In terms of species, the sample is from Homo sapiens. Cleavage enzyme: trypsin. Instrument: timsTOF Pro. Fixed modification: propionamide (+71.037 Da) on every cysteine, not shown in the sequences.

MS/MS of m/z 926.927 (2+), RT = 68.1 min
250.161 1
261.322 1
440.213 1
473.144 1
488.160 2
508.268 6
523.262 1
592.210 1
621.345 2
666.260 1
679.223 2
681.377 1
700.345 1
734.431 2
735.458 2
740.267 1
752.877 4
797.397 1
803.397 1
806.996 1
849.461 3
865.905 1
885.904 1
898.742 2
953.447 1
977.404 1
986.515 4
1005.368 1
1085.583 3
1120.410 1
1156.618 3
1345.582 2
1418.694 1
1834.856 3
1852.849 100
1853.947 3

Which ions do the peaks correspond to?
* 508.268 = y3
* 621.345 = y4
* 679.223 = b6-H2O
* 700.345 = y11-H2O 2+
* 734.431 = y5
* 752.877 = y12 2+
* 849.461 = y6
* 986.515 = y7
* 1085.583 = y8
* 1156.618 = y9
* 1345.582 = b12
* 1852.849 = parent

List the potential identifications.
SCSSSCAVHDLIFWR
Confidence in the match: near certain, 99%